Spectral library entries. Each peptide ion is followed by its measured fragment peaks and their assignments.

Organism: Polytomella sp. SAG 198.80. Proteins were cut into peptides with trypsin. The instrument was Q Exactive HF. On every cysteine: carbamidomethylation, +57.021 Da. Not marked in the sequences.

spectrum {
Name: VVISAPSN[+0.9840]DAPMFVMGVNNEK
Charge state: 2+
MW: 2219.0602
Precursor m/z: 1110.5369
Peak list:
171.149[3] = a(2)
183.112[1]
199.144[8] = b(2)
240.134[3]
254.149[3]
258.144[2] = y(2)-H2O
282.181[1]
312.227[2] = b(3)
339.202[7]
343.233[1]
353.218[3]
357.212[2]
371.228[1] = int VISA
376.169[2] = int PMF
381.251[5] = b(4)-H2O
390.196[2] = y(3)
399.260[2] = b(4)
415.145[5] = int PSN[+0.9840]D
452.283[3] = b(5)-H2O
468.169[2]
475.236[3] = int PMFV
486.182[10] = int PSN[+0.9840]DA
504.242[11] = y(4)
557.226[2]
603.305[4] = y(5)
606.273[3] = int PMFVM
633.299[4] = y(11)++
638.794[2]
639.268[3]
643.297[2] = y(6)-NH3
660.327[26] = y(6)
663.292[2]
687.319[4]
714.279[3]
734.342[3]
774.332[3] = y(7)-NH3
791.369[32] = y(7)
833.358[6]
843.338[5]
873.409[3] = y(8)-NH3
875.888[15] = y(16)++
890.438[22] = y(8)
932.423[6]
957.817[3]
960.402[7]
1006.394[5]
1037.504[19] = y(9)
1091.459[8]
1169.571[6]
1247.559[18]
1265.599[100] = y(11)
1336.627[44] = y(12)
1451.655[12] = y(13)
1566.683[25] = y(14)
1653.726[23] = y(15)
1750.783[77] = y(16)
}
Certainty: confident, 99%

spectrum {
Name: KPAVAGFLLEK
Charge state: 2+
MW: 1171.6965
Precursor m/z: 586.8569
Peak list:
129.103[9] = y(1)-H2O
136.076[14]
147.113[7] = y(1)
157.134[9]
159.092[23]
169.097[4]
175.119[10]
185.129[15]
185.165[4]
187.145[6]
193.097[12]
200.139[4]
201.124[5]
215.139[5]
258.145[4] = y(2)-H2O
268.165[5]
284.197[8]
288.203[20]
329.151[10]
346.184[5]
353.219[4]
389.231[4] = y(7)++
428.220[7]
459.268[24]
461.275[11]
462.274[13]
502.318[5] = y(4)
522.801[8] = y(10)++
529.302[12]
532.270[4]
543.298[9]
558.336[10]
560.343[16]
561.344[24]
565.279[6]
577.838[4]
598.281[6]
628.389[4]
630.349[8]
649.404[4] = y(5)
656.368[9]
660.329[22]
672.380[64]
676.367[17]
706.413[9] = y(6)
714.277[6]
727.375[6]
744.391[14]
763.402[69]
770.384[7]
773.415[46]
777.454[31] = y(7)
784.468[19] = b(8)
787.404[91]
829.294[11]
843.462[8]
876.516[29] = y(8)
887.475[100]
943.520[71]
947.548[39] = y(9)
950.479[41]
956.541[11]
986.546[71]
1044.603[41] = y(10)
}
Certainty: confident, 99%

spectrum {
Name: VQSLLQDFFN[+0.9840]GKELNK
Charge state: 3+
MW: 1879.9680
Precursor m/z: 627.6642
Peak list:
117.102[5]
120.081[9] = imm(F)
129.102[3] = y(1)-H2O
147.113[2] = y(1)
173.128[6] = int SL-CO
194.082[3]
201.123[9] = int SL
211.108[7] = b(2)-NH3
216.097[2] = int QS
228.134[11] = b(2)
242.150[6] = int LQ
244.093[4] = int QD
261.155[6] = y(2)
297.156[6] = b(3)-H2O
311.172[3] = int QSL-H2O
314.207[4] = int SLL
315.167[6] = b(3)
329.182[2] = int QSL
340.150[3]
344.704[2] = y(6)++
357.176[9] = int LQD
374.138[2]
374.240[6] = y(3)
382.244[2]
391.161[4] = int QDF
412.180[3]
425.240[3]
428.251[2] = b(4)
430.197[4]
442.273[8]
448.219[2] = int FN[+0.9840]GK
475.750[5] = y(8)++
485.272[4] = y(4)-H2O
503.283[8] = y(4)
508.260[2]
541.348[2]
543.275[8]
549.284[2] = y(9)++
557.290[3]
559.248[5]
577.267[4]
595.271[2]
606.796[4] = y(10)++
631.378[4] = y(5)
640.294[5]
653.308[3]
657.326[7]
661.818[20] = y(11)-H2O++
667.333[6]
670.375[8]
688.400[47] = y(6)
709.847[4]
727.367[6] = y(12)++
769.365[3]
785.405[19]
803.424[100] = y(7)
837.408[8]
932.468[12]
950.493[67] = y(8)
1079.524[13]
1097.564[54] = y(9)
1194.565[23]
1212.592[67] = y(10)
1322.623[40]
}
Certainty: confident, 99%